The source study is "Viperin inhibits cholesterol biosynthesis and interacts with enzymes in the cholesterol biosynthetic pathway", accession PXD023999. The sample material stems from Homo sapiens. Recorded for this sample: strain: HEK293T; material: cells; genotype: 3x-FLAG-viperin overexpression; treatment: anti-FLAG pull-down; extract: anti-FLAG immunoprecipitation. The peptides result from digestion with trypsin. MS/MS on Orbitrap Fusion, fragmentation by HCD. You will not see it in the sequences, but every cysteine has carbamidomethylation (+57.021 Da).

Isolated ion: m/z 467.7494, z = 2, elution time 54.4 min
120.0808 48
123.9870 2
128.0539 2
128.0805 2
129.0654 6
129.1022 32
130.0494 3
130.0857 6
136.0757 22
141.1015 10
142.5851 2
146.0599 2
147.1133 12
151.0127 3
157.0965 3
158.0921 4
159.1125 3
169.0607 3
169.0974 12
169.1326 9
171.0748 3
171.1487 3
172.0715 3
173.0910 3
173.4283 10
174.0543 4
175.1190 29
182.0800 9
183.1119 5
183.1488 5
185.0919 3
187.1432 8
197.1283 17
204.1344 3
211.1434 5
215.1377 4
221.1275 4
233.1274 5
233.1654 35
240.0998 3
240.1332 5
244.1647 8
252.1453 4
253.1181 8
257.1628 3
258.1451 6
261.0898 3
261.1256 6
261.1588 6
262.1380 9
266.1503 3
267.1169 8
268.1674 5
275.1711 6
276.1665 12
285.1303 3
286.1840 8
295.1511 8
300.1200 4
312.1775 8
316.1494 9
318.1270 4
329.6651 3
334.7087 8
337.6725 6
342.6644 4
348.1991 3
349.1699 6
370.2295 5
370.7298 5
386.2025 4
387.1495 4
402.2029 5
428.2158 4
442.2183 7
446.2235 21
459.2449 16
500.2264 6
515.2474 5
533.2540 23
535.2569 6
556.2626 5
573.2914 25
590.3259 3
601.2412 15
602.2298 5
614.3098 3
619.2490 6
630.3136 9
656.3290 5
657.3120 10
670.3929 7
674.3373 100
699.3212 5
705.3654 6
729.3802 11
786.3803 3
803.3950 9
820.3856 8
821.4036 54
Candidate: IFTNFHR
Certainty: fair
Other contenders: LFTNFHR - speculative
Mass alone cannot separate the I and L versions.
Explained peaks under the best match:
674.3373 → y5
821.4036 → y6
120.0808 → Imm-F
233.1654 → a2
175.1190 → y1
573.2914 → y4
459.2449 → y3
657.3120 → y5-NH3
803.3950 → y6-H2O
312.1775 → y2
295.1511 → y2-NH3
442.2183 → y3-NH3
500.2264 → internal TNFH
261.1588 → b2
337.6725 → y5(2+)
402.2029 → y6-H2O(2+)
556.2626 → y4-NH3
656.3290 → y5-H2O
158.0921 → y1-NH3
Probable co-eluting peptide: APLKPYPVSPSDK (3+), giving y1 147.1133, b2 169.0974, y2 262.1380, y3 349.1699, y4 446.2235, y5 533.2540, b6 670.3929, y7 729.3802